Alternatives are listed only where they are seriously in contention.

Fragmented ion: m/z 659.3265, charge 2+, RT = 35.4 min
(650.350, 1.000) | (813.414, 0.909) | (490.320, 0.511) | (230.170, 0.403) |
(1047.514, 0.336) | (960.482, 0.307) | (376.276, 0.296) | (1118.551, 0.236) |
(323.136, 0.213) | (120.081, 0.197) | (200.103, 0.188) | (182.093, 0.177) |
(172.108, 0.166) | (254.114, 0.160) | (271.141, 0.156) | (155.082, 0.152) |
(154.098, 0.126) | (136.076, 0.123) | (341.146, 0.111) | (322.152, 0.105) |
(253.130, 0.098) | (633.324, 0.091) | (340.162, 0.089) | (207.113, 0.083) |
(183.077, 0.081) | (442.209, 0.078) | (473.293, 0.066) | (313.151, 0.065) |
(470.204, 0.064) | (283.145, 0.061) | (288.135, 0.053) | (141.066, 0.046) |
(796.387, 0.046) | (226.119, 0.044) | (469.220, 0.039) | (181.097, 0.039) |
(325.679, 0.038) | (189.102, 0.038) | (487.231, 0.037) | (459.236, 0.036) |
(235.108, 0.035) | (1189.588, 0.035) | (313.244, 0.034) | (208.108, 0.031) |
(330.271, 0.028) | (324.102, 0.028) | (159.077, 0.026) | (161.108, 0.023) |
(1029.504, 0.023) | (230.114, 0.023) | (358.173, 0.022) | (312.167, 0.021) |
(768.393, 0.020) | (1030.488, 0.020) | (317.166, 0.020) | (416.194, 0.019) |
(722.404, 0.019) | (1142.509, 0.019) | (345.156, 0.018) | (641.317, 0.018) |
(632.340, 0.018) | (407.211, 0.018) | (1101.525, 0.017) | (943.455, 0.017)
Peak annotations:
376.276  y1 +K[+229.1629]
490.320  y2 +N
650.350  y3 +C[+57.0215]
813.414  y4 +Y
407.211  y4²⁺
960.482  y5 +F
1047.514  y6 +S
1118.551  y7 +A
1189.588  y8 +A
200.103  b2 +QA
271.141  b3 +A
358.173  b4 +S
473.293  y2-NH3
632.340  y3-H2O
633.324  y3-NH3
796.387  y4-NH3
943.455  y5-NH3
1029.504  y6-H2O
1030.488  y6-NH3
1101.525  y7-NH3
182.093  b2-H2O
183.077  b2-NH3
253.130  b3-H2O
254.114  b3-NH3
340.162  b4-H2O
341.146  b4-NH3
487.231  b5-H2O
172.108  a2
141.066  int(AS-H2O)
159.077  int(AS)
207.113  int(SF-CO)
230.114  int(AAS)
235.108  int(SF)
324.102  int(YC[+57.0215])
120.081  F immonium
136.076  Y immonium
230.170  cleaved tag
Best hit: QAASFYC[+57.0215]NK[+229.1629] [near certain]
Mods: carbamidomethylation on C7 and a TMT 6/10/11-plex tag on K9
Mass error: -0.1 ppm
Intensity explained: 81%
Backbone bonds with an ion: 8 of 8
From protein: 4-hydroxyphenylpyruvate dioxygenase (Hpd, P49429)
Protein positions: 31-39
Order taken from the database: none

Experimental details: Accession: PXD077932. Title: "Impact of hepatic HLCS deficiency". The sample derives from Mus musculus. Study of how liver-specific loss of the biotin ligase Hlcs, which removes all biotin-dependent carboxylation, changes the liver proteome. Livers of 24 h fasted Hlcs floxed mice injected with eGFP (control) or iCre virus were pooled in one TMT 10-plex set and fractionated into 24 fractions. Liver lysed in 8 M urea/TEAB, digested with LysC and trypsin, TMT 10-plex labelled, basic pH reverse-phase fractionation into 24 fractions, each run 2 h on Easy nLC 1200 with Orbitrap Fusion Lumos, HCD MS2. Sample conditions: run type: fraction series; material: liver; genotype: Hlcs floxed; time: 24 h fasted; tmt mix: eGFP-injected control and iCre-injected Hlcs liver knockout; fraction: 20. Digest: trypsin. Instrument = Orbitrap Fusion Lumos; fragmentation = HCD.